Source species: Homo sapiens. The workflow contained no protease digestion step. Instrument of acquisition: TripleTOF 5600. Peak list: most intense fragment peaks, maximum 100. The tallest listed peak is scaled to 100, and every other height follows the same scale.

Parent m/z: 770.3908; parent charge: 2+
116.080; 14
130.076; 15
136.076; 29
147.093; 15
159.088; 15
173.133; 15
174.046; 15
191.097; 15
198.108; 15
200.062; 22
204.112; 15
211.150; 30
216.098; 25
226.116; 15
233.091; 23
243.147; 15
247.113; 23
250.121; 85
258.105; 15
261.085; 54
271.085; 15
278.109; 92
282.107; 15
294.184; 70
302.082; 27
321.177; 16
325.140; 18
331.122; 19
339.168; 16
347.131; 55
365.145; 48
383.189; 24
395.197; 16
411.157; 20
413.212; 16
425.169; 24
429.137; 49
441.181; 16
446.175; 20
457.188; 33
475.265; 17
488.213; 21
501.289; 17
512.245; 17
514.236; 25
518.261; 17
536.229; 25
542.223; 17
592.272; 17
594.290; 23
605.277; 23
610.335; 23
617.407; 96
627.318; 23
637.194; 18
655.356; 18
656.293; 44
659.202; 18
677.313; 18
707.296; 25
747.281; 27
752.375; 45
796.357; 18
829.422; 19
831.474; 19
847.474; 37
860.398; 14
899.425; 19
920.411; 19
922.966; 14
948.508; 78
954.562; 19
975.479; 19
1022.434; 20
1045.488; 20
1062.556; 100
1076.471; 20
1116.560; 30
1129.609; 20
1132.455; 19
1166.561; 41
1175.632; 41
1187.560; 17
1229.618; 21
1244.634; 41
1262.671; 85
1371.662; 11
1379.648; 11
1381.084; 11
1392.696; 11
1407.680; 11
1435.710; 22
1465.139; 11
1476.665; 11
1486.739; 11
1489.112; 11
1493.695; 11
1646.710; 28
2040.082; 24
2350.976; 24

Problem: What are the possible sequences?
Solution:
- NYSLNTDDPLIFK: very high

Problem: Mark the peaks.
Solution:
  294.184 y2
  617.407 y5
  948.508 y8
  1062.556 y9
  1175.632 y10
  1262.671 y11
  278.109 b2
  365.145 b3
  592.272 b5
  1244.634 y11-H2O
  261.085 b2-NH3
  347.131 b3-H2O
  250.121 a2
  136.076 Y immonium

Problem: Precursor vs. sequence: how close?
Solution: The calculated m/z comes out at 770.3881, for an error of +3.5 ppm.

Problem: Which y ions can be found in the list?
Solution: y2, y5, y8, y9, y10 and y11.

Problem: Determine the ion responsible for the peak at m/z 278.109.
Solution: Peak at m/z 278.109, assigned b2: the first 2 residues (NY), charge 1+.